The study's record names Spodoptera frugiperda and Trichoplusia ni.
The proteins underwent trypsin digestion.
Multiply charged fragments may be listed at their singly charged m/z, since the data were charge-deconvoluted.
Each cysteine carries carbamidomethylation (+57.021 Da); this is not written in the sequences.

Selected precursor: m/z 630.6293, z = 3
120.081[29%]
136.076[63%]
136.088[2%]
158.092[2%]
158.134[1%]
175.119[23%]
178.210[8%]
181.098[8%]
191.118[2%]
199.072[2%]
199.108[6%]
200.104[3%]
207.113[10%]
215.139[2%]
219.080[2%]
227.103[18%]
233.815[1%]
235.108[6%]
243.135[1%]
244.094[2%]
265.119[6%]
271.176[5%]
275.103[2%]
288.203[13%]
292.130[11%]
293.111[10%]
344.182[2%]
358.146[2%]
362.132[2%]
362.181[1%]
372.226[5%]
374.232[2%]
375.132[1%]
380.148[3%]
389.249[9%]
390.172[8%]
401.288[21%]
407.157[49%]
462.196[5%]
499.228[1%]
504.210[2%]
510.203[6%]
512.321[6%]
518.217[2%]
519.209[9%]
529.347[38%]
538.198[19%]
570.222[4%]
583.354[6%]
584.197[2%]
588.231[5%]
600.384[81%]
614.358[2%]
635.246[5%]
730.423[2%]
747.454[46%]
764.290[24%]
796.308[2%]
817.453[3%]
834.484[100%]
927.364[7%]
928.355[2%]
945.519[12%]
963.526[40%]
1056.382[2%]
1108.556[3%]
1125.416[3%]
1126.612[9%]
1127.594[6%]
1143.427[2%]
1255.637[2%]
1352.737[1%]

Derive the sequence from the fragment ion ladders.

The 3+ precursor ion, m/z 630.6293, has neutral mass 1888.866 Da.

Reading from the C-terminal end, the y series starts at water plus a proton (19.018):
y1 175.119: +156.101 = R
y2 288.203: +113.084 = L/I
y3 401.288: +113.085 = L/I
y4 529.347: +128.059 = Q
y5 600.384: +71.037 = A
y6 747.454: +147.070 = F
y7 834.484: +87.030 = S
y8 963.526: +129.042 = E
y10 1255.637: +292.111 = a gap consistent with E + Y
The last y ion falls 634.24 short of MH+, which corresponds to an open gap

From a start of one proton (1.007), the b ions read from the N-terminal end:
b2 292.130: +291.123 = a gap consistent with Q + Y
b3 407.157: +115.027 = D
b4 538.198: +131.041 = M
b5 635.246: +97.048 = P
b6 764.290: +129.044 = E
b7 927.364: +163.074 = Y
b9 1143.427: +216.063 = a gap consistent with D + T, or E + S

Result: [291.123 Da]DMPEYESFAQLLR, incomplete where a mass is shown. L = Leu or Ile.

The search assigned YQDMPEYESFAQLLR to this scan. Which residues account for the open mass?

291.123 = YQ (calculated 291.122)
Peptide mass: 1888.867 Da (calculated).

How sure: secure
Fragment matches:
120.08  imm. F
136.08  imm. Y
158.09  y1-NH3
175.12  y1
199.11  int. PE-CO
200.10  int. AQ
207.11  int. SF-CO
227.10  int. PE
235.11  int. SF
244.09  int. QD
265.12  int. EY-CO
271.18  y2-NH3
275.10  b2-NH3
288.20  y2
292.13  b2
293.11  int. EY
358.15  int. MPE
374.23  y6++
375.13  int. QDM
380.15  int. YES
401.29  y3
407.16  b3
510.20  a4
512.32  y4-NH3
519.21  int. PEYE
529.35  y4
538.20  b4
583.35  y5-NH3
600.38  y5
635.25  b5
730.42  y6-NH3
747.45  y6
764.29  b6
817.45  y7-NH3
834.48  y7
927.36  b7
945.52  y8-H2O
963.53  y8
1125.42  b9-H2O
1143.43  b9
1255.64  y10